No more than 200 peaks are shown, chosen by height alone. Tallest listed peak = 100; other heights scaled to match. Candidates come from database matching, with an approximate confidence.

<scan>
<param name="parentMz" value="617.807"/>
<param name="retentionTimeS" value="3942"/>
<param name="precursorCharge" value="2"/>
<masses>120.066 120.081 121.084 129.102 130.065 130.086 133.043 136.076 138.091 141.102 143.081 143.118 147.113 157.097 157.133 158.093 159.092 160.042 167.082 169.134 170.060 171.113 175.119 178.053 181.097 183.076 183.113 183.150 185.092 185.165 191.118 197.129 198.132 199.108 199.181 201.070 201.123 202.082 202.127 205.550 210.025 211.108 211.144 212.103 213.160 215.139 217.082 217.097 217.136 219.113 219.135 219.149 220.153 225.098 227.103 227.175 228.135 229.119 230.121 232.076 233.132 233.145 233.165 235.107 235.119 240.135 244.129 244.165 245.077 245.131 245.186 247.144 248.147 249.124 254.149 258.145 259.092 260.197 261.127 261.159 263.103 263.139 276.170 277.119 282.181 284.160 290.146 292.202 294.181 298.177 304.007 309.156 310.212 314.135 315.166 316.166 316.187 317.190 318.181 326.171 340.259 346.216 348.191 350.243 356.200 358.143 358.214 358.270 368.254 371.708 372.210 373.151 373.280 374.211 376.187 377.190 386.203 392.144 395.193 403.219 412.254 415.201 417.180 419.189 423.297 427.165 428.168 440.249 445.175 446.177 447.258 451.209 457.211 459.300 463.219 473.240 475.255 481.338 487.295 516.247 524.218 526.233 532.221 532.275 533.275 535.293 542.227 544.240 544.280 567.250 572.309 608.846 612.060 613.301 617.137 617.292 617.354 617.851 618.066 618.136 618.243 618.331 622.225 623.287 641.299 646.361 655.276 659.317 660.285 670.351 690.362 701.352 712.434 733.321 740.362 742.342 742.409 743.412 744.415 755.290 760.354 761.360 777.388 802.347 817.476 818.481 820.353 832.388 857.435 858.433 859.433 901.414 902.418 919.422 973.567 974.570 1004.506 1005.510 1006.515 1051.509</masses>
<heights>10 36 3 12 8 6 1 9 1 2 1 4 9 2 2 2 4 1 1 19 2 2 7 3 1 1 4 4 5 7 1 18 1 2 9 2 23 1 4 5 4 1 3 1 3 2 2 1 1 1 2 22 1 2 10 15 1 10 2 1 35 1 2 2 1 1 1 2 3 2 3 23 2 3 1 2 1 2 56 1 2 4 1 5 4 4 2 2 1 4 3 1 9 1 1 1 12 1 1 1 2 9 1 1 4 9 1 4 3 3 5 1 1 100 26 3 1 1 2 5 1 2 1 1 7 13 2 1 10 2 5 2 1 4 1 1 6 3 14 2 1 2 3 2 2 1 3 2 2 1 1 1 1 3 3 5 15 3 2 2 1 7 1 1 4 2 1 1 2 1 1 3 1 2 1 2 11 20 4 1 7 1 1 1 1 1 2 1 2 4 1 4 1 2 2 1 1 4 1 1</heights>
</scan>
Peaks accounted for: 120.066 -> y1 +T, 219.135 -> y2 +V, 316.187 -> y3 +P, 403.219 -> y4 +S, 760.354 -> y7 +PEM, 247.144 -> b2 +VF, 376.187 -> b3 +E, 475.255 -> b4 +V, 572.309 -> b5 +P, 701.352 -> b6 +E, 832.388 -> b7 +M, 919.422 -> b8 +S, 201.123 -> y2-H2O, 298.177 -> y3-H2O, 516.247 -> y5-H2O, 742.342 -> y7-H2O, 901.414 -> b8-H2O, 219.149 -> a2, 348.191 -> a3, 447.258 -> a4, 284.160 -> int. SPV, 326.171 -> int. EVP, 358.143 -> int. PEM, 415.201 -> int. MSPV, 445.175 -> int. PEMS, 457.211 -> int. VPEM, 473.240 -> int. FEVP, 542.227 -> int. PEMSP, 641.299 -> int. PEMSPV, 120.081 -> immonium F, 121.084 -> immonium F iso1, 202.127 -> y2-H2O iso1, 220.153 -> a2 iso1, 248.147 -> b2 iso1, 317.190 -> y3 iso1, 377.190 -> b3 iso1, 446.177 -> int. PEMS iso1, 761.360 -> y7 iso1, 902.418 -> b8-H2O iso1
Best match: VFEVPEMSPVT
Assignment confidence: high
Molecular formula: C56H87N11O18S
Backbone bonds with an ion: 9 of 10
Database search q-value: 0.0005
Protein's organism: Homo sapiens
Precursor neutral mass: 1233.599 Da
Termini: one end was not made by the enzyme

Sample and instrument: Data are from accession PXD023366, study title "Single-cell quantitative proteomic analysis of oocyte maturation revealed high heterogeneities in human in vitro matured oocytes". The sample was sourced from Homo sapiens. Single-cell label-free proteomics compared human oocytes at the germinal vesicle (immature) stage with metaphase II oocytes matured in vitro or in vivo, to describe protein changes during maturation and heterogeneity of in vitro matured oocytes. Several oocytes were often taken from the same donor. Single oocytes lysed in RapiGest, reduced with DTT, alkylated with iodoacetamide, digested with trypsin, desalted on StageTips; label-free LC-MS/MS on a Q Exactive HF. The sample: material: oocyte (single cell); time: germinal vesicle stage; treatment: none (immature). Digestion protease: trypsin. MS/MS on Q Exactive HF, fragmentation by HCD.